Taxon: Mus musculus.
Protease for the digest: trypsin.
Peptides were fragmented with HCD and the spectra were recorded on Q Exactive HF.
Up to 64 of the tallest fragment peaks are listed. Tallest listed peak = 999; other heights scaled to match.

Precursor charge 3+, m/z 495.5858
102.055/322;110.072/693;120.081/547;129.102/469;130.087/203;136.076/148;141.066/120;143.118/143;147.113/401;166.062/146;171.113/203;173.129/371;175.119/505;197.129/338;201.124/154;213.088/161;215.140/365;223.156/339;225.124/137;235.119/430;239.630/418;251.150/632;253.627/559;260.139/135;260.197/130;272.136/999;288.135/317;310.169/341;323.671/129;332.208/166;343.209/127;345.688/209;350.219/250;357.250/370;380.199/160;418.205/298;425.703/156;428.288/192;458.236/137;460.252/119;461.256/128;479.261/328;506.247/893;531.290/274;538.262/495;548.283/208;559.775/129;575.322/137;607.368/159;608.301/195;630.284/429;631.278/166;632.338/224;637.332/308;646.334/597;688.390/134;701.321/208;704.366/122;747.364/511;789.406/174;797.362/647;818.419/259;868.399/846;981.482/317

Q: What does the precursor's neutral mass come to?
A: Mass (neutral) 1483.736 Da, computed as (m/z − 1.00728) × 3.

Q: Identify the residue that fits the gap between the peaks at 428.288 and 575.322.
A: The peaks are 147.034 apart, matching methionine (M) with oxidation with residue mass 147.035.

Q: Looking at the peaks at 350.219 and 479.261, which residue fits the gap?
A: Observed 129.042, residue mass 129.043, matched to glutamate (E).

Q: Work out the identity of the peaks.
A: y1 +K 147.113 | y2 +L 260.197 | y3 +P 357.250 | y4 +A 428.288 | y5 +M(+15.99) 575.322 | y6 +E 704.366 | b2 +HL 251.150 | b3 +V 350.219 | b4 +E 479.261 | y1-H2O 129.102 | y1-NH3 130.087 | b3-H2O 332.208 | b4-H2O 461.256 | b5-H2O 548.283 | a2 223.156 | imm(E) 102.055 | imm(H) 110.072

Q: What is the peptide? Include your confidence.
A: HLVESTNEM(+15.99)APLK [0.99]
Probably co-isolated: RDPHLAC(+57.02)VAYER (3+), giving y1 175.119 | b2 272.136 | b4 506.247 | y4 538.262 | y5 637.332 | y6 797.362 | y7 868.399 | y8 981.482